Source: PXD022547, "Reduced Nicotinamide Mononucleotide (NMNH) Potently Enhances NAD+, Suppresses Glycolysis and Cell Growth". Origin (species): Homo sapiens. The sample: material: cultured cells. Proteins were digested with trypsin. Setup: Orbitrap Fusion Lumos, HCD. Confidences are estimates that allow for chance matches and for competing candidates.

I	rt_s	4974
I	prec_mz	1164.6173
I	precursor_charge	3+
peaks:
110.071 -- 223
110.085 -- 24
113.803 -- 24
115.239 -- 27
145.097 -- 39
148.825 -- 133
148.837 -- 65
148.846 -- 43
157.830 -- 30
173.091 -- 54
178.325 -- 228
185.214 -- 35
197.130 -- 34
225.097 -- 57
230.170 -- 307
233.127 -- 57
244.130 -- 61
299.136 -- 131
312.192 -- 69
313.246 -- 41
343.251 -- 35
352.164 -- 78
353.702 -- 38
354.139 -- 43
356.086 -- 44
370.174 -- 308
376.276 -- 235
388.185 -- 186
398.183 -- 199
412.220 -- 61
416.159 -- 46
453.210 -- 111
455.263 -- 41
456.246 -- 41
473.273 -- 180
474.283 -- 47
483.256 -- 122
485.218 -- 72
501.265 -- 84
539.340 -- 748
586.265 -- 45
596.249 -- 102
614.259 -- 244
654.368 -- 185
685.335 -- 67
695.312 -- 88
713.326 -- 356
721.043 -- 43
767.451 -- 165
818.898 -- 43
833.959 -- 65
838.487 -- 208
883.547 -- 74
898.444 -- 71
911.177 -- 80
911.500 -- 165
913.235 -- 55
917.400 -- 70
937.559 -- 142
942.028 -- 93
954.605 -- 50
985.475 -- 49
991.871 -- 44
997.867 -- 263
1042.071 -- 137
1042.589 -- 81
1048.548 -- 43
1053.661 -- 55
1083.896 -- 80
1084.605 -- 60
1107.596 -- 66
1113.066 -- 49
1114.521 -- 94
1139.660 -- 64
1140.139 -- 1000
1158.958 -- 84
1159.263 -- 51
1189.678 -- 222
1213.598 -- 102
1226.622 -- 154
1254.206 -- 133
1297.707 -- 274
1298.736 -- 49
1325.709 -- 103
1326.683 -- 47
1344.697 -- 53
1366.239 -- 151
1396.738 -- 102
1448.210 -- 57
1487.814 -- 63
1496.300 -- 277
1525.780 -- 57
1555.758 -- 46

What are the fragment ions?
{"imm H": 110.07, "a2": 145.10, "b2": 173.09, "int(VP)": 197.13, "int(HS)": 225.10, "intact tag": 230.17, "b3": 244.13, "int(HSE)": 354.14, "b5-H2O": 370.17, "y1": 376.28, "b5": 388.19, "int(PYH)": 398.18, "int(HSEV)": 453.21, "a6": 473.27, "b6-H2O": 483.26, "int(PYHS)": 485.22, "b6": 501.27, "y2": 539.34, "int(PYHSE)": 614.26, "y3": 654.37, "int(PYHSEV)": 713.33, "y4": 767.45, "y5": 838.49, "int(PVSLK[TMT6plex]E)": 883.55, "b9": 898.44, "y6": 937.56, "y12(2+)": 942.03, "b10": 985.48, "y14(2+)": 1042.07, "b11": 1114.52, "y16(2+)": 1140.14, "p-NH3(3+)": 1158.96, "y17(2+)": 1189.68, "b12": 1213.60, "y8": 1226.62, "y18(2+)": 1254.21, "y19(2+)": 1297.71, "y9": 1325.71, "y20(2+)": 1366.24, "y10": 1396.74, "y22(2+)": 1496.30, "y11": 1525.78}

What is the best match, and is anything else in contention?
1. TAASGIPYHSEVPVSLK[TMT6plex]EAVC[Carbamidomethyl]EVALDYK[TMT6plex] (0.99)

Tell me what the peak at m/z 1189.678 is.
Ion y17(2+) is the peak at m/z 1189.678: the last 17 residues (VPVSLKEAVCEVALDYK), charge 2+.